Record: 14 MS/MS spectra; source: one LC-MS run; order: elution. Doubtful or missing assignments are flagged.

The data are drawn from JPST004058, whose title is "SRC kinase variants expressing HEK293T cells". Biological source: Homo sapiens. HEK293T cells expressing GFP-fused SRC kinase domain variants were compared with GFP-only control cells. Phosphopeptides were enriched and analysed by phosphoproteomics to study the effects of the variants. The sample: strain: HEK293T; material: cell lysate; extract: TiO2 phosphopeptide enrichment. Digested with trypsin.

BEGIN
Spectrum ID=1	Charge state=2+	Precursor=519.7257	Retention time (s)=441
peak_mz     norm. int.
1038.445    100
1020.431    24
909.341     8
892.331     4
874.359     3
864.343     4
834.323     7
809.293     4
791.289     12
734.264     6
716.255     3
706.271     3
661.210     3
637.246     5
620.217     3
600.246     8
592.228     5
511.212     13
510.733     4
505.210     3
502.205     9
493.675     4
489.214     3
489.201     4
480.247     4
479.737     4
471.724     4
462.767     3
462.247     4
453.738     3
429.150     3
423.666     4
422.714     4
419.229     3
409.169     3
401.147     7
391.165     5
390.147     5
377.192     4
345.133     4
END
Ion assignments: 419.229 is y4; 377.192 is b3 +RGY; 620.217 is b4 +Y(+79.97); 734.264 is b5 +N; 791.289 is b6 +G; 892.331 is b7 +T; 864.343 is y7-H2O; 716.255 is b5-H2O; 592.228 is a4; 706.271 is a5; 511.212 is parent-NH3^2+
ID: RGYY(+79.97)NGTK (confidence 0.90); else RGY(+79.97)YNGTK (confidence 0.05)
Localization is not certain.
PTMs: phosphorylation on Y4

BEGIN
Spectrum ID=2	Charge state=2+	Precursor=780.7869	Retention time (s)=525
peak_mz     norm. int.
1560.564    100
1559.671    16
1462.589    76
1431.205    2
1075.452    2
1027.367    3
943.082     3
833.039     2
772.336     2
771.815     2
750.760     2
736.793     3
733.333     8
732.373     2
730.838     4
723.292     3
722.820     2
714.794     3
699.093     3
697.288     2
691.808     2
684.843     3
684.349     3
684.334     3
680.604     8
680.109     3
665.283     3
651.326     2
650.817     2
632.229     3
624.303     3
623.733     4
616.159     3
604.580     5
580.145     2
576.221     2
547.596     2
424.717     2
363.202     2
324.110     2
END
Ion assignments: 624.303 is y6; 697.288 is y12^2+; 324.110 is b2 +S(+79.97)R; 665.283 is y12-CH4SO^2+; 1027.367 is b9-H3PO4; 1560.564 is parent
ID: S(+79.97)RSES(+79.97)ETSTM(+15.99)AAK (confidence 0.35); else S(+79.97)RSESET(+79.97)STM(+15.99)AAK (confidence 0.30); else S(+79.97)RS(+79.97)ESETSTM(+15.99)AAK (confidence 0.15)
Localization is not certain.

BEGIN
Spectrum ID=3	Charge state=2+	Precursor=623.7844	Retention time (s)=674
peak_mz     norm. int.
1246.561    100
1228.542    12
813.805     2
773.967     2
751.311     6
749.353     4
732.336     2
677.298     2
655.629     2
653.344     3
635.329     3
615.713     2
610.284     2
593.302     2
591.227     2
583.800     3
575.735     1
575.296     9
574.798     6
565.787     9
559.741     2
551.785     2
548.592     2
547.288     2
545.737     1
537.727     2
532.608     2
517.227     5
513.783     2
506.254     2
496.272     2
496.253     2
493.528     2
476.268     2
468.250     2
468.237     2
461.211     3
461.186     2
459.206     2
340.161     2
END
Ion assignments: 496.253 is y4; 593.302 is y5 +P; 751.311 is b6; 575.296 is y5-H2O; 653.344 is b6-H3PO4; 574.798 is parent-H3PO4^2+; 1246.561 is parent
ID: SRSRS(+79.97)PAYSR (confidence 0.45); else S(+79.97)RSRSPAYSR (confidence 0.05); else SRS(+79.97)RSPAYSR (confidence 0.05)
Localization is not certain.

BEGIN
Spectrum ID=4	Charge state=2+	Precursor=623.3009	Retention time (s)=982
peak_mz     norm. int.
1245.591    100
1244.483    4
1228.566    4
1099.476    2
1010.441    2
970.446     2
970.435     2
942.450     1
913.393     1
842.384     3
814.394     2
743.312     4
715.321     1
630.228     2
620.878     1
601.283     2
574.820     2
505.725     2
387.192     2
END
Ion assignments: 630.228 is b4; 743.312 is b5 +I; 842.384 is b6 +V; 970.435 is b7 +Q; 1099.476 is b8 +E; 387.192 is y3-NH3; 715.321 is a5; 942.450 is a7; 1245.591 is parent
ID: TY(+79.97)REIVQEK (confidence 0.90)
PTMs: phosphorylation on Y2

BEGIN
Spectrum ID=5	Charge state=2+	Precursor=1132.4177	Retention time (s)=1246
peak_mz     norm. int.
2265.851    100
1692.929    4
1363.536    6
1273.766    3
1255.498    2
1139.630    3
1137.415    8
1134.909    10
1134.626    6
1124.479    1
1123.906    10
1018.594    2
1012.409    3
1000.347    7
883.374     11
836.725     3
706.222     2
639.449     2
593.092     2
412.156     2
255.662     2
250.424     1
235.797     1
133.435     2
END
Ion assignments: 1137.415 is y9; 883.374 is b8; 1012.409 is b9 +E; 1123.906 is parent-NH3^2+
ID: GLGEHEMEEDEEDY(+79.97)ESSAK (confidence 0.35); else GLGEHEMEEDEEDYESS(+79.97)AK (confidence 0.10); else GLGEHEMEEDEEDYES(+79.97)SAK (confidence 0.10)
Localization is not certain.

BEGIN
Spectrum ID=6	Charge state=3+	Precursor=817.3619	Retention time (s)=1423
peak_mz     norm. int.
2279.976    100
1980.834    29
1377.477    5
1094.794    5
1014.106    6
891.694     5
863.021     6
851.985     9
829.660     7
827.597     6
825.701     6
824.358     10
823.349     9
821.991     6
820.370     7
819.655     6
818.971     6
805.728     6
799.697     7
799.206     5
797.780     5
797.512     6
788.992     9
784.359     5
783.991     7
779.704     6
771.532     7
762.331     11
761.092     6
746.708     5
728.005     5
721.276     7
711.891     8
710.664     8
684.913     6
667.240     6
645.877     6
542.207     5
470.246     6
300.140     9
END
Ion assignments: 1980.834 is y19; 2279.976 is y22 +PMA; 470.246 is b5; 300.140 is int. PMA
ID: AVPMAPAPAS(+79.97)PGSSNDSSARSQER (confidence 0.20); else AVPMAPAPASPGSSNDSSARS(+79.97)QER (confidence 0.10); else AVPMAPAPASPGSSNDSS(+79.97)ARSQER (confidence 0.10); else AVPMAPAPASPGSSNDS(+79.97)SARSQER (confidence 0.10)
Localization is not certain.

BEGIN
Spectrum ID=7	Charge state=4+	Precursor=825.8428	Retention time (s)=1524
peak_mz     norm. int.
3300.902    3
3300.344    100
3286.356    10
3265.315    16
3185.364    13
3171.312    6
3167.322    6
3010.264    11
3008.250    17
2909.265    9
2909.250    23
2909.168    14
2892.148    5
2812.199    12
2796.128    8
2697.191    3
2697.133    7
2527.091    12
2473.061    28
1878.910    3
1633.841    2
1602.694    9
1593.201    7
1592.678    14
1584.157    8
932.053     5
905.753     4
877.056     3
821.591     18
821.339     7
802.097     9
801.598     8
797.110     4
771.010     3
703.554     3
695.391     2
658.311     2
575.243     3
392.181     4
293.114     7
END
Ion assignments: 695.391 is y11^2+; 1633.841 is y13 +DE; 771.010 is y18^3+; 2527.091 is y20 +SE; 2909.168 is y23 +NS(+79.97)T; 3008.250 is y24 +V; 3171.312 is y25 +Y; 293.114 is b2 +EY; 392.181 is b3 +V; 2892.148 is y23-NH3; 575.243 is b5-H3PO4; 821.339 is parent-H2O^4+; 821.591 is parent-NH3^4+; 3300.344 is parent
ID: EYVNS(+79.97)TSEES(+79.97)HDEDEIRPVQQQDLHR (confidence 0.25); else EYVNS(+79.97)TS(+79.97)EESHDEDEIRPVQQQDLHR (confidence 0.15); else EYVNSTS(+79.97)EES(+79.97)HDEDEIRPVQQQDLHR (confidence 0.15); else EYVNST(+79.97)SEES(+79.97)HDEDEIRPVQQQDLHR (confidence 0.15)
Localization is not certain.

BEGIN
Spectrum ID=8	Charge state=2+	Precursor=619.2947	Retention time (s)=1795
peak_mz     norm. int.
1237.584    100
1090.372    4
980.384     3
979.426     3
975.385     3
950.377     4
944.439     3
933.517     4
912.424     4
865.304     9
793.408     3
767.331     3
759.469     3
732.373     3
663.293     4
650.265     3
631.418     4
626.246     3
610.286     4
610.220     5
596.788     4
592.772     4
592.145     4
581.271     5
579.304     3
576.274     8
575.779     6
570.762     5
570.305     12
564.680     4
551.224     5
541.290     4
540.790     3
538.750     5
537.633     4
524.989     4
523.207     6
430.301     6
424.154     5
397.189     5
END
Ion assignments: 430.301 is y4; 759.469 is y7 +ESL; 933.517 is y9 +SS; 865.304 is b8; 767.331 is b8-H3PO4; 424.154 is b8-H2O^2+; 570.305 is parent-H3PO4^2+; 610.286 is parent-H2O^2+; 1237.584 is parent
ID: S(+79.97)HSSESLGILK (confidence 0.60); else SHS(+79.97)SESLGILK (confidence 0.15); else SHSS(+79.97)ESLGILK (confidence 0.10)
Localization is not certain.

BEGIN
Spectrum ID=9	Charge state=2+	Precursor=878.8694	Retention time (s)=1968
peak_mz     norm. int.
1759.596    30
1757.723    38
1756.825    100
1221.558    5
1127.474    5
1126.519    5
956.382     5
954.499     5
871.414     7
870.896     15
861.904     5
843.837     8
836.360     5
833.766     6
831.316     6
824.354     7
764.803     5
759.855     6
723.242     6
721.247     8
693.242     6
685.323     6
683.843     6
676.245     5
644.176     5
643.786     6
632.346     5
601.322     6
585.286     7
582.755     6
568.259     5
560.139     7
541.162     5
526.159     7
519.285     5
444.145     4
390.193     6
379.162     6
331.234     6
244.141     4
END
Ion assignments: 331.234 is y3 +AIK; 560.139 is b5
ID: SDGGY(+79.97)TYDTSDLAAIK (confidence 0.45); else SDGGYTY(+79.97)DTSDLAAIK (confidence 0.05); else S(+79.97)DGGYTYDTSDLAAIK (confidence 0.05)
Localization is not certain.

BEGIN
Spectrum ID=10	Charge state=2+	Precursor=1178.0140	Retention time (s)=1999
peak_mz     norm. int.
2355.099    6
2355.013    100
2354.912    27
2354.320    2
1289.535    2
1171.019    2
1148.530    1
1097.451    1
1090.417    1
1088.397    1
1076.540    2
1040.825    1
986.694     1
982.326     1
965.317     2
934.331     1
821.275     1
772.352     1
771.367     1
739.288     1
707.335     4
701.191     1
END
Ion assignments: 1076.540 is y10; 739.288 is b7; 982.326 is b8 +Y(+79.97); 2355.013 is parent
ID: FQSDSSSY(+79.97)PTVDSNSLLGQSR (confidence 0.55)

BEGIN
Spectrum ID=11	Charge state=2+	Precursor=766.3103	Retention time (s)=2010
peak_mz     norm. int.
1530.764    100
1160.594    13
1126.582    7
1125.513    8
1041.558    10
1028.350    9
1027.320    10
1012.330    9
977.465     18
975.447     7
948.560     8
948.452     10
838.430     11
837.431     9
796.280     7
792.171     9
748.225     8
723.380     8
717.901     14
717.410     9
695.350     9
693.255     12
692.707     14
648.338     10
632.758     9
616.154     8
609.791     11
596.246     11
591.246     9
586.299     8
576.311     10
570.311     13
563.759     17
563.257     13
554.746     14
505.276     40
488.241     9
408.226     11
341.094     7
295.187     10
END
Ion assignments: 408.226 is y3 +NFK; 505.276 is y4 +P; 576.311 is y5 +A; 723.380 is y6 +F; 837.431 is y7 +N; 1125.513 is y9 +C(+57.02)Q; 563.257 is y9^2+; 1027.320 is b7; 948.452 is y8-NH3; 554.746 is y9-NH3^2+; 563.759 is y9^2+ M+1
ID: YY(+79.97)C(+57.02)QNFAPNFK (confidence 0.75); else Y(+79.97)YC(+57.02)QNFAPNFK (confidence 0.20)
Localization is not certain.

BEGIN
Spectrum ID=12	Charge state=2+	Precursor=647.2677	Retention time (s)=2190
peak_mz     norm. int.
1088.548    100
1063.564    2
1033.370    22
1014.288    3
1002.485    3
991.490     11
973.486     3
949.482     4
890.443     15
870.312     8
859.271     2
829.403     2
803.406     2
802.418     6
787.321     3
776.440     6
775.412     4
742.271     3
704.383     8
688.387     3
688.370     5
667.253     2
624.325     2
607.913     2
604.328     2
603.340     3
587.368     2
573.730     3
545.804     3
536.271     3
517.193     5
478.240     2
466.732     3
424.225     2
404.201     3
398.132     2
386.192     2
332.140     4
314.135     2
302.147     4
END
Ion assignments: 870.312 is y6; 1033.370 is y7 +Y; 517.193 is y7^2+; 573.730 is y8^2+ +L; 424.225 is b3 +FLY; 667.253 is b4 +Y(+79.97)
ID: FLYY(+79.97)EMGYK (confidence 0.95)
PTMs: phosphorylation on Y4

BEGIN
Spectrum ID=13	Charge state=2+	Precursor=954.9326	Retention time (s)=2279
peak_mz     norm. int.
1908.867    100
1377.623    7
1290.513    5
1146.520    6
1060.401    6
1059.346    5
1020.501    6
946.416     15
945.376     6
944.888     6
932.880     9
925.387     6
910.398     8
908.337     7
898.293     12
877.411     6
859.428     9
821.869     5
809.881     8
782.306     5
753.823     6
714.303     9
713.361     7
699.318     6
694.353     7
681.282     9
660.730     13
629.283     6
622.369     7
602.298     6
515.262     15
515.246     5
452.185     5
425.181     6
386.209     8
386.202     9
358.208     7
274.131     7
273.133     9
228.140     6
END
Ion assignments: 386.202 is b4; 515.246 is b5 +E; 629.283 is b6 +N; 1060.401 is b9 +STY(+79.97); 1377.623 is y11-NH3; 753.823 is y12-NH3^2+; 809.881 is y13-H2O^2+; 910.398 is y15-H2O^2+; 358.208 is a4; 946.416 is parent-NH3^2+; 1908.867 is parent
ID: ASNLENSTY(+79.97)DLYTIPK (confidence 0.55); else ASNLENSTYDLY(+79.97)TIPK (confidence 0.10); else ASNLENSTYDLYT(+79.97)IPK (confidence 0.10); else ASNLENS(+79.97)TYDLYTIPK (confidence 0.05)
Localization is not certain.

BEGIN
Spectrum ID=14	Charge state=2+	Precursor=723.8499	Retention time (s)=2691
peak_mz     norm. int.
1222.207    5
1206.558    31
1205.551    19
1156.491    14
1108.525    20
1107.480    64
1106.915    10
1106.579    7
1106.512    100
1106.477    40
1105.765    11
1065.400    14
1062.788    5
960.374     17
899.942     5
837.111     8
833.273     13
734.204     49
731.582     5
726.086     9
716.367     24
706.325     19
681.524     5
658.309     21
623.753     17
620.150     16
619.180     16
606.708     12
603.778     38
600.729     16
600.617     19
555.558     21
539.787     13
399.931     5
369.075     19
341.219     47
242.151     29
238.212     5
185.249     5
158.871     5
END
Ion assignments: 1106.477 is y8; 1205.551 is y9 +V; 242.151 is b2 +IQ; 341.219 is b3 +V; 716.367 is b6 +PDY; 658.309 is y10-H2O^2+; 619.180 is int. PDYY(+79.97); 734.204 is int. PDYY(+79.97)D
ID: IQVPDYY(+79.97)DIIK (confidence 0.50); else IQVPDY(+79.97)YDIIK (confidence 0.40)
Localization is not certain.